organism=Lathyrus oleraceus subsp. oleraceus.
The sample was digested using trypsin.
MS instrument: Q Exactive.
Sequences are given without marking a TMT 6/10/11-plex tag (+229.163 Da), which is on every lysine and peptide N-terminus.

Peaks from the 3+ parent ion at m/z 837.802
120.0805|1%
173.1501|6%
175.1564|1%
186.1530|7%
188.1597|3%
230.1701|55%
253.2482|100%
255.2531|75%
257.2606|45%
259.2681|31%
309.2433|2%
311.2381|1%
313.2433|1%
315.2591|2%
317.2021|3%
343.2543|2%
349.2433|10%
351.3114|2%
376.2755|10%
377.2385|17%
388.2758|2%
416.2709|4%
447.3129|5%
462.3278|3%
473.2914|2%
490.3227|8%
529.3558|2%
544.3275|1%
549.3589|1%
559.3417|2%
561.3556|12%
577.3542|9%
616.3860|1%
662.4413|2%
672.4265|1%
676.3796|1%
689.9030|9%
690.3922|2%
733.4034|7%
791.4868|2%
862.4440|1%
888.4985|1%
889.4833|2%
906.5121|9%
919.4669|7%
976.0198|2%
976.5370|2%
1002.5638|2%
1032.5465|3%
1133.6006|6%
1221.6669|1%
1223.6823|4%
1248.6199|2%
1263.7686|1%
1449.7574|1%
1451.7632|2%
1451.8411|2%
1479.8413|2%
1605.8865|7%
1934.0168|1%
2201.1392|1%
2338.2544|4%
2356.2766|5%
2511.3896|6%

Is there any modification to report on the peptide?
No, there is none to report.

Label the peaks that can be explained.
376.2755 -> y_1+, 447.3129 -> y_2+, 561.3556 -> y_3+, 676.3796 -> y_4+, 733.4034 -> y_5+, 862.4440 -> y_6+, 919.4669 -> y_7+, 1032.5465 -> y_8+, 1133.6006 -> y_9+, 1248.6199 -> y_10+, 1605.8865 -> y_11+, 377.2385 -> b_1+, 490.3227 -> b_2+, 577.3542 -> b_3+, 791.4868 -> b_5+, 906.5121 -> b_6+, 1263.7686 -> b_7+, 689.9030 -> b_8++, 1479.8413 -> b_9+, 976.0198 -> b_14++, 544.3275 -> y_3-NH3+, 559.3417 -> b_3-H2O+, 672.4265 -> b_4-H2O+, 888.4985 -> b_6-H2O+, 1934.0168 -> b_14-NH3+, 349.2433 -> a_1+, 462.3278 -> a_2+, 549.3589 -> a_3+, 1451.8411 -> a_9+, 2511.3896 -> parent+, 120.0805 -> immonium F, 230.1701 -> tag ion

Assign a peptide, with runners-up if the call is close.
  FLSLTDKDTLGEGDNAK (prob. 99%)